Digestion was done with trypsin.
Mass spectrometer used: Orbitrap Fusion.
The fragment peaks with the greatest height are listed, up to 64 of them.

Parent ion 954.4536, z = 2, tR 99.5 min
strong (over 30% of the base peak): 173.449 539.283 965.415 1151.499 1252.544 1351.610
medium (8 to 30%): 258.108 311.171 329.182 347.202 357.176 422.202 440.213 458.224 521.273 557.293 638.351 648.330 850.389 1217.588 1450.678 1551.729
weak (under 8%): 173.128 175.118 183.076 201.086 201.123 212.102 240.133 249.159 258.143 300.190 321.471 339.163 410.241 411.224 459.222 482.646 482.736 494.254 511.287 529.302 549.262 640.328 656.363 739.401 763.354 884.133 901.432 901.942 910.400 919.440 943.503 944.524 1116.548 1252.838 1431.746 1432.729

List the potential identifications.
EAGVTVVTWDSDVSDTAR (prob. 0.99)

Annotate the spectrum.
[(175.118, "y1"), (347.202, "y3"), (549.262, "y5"), (648.330, "y6"), (763.354, "y7"), (850.389, "y8"), (965.415, "y9"), (1151.499, "y10"), (1252.544, "y11"), (1351.610, "y12"), (1450.678, "y13"), (1551.729, "y14"), (201.086, "b2"), (258.108, "b3"), (357.176, "b4"), (458.224, "b5"), (557.293, "b6"), (656.363, "b7"), (183.076, "b2-H2O"), (339.163, "b4-H2O"), (440.213, "b5-H2O"), (539.283, "b6-H2O"), (638.351, "b7-H2O"), (739.401, "b8-H2O"), (329.182, "a4"), (173.128, "int. VT-CO"), (201.123, "int. VT"), (240.133, "int. GVT-H2O"), (258.143, "int. GVT"), (300.190, "int. VTV")]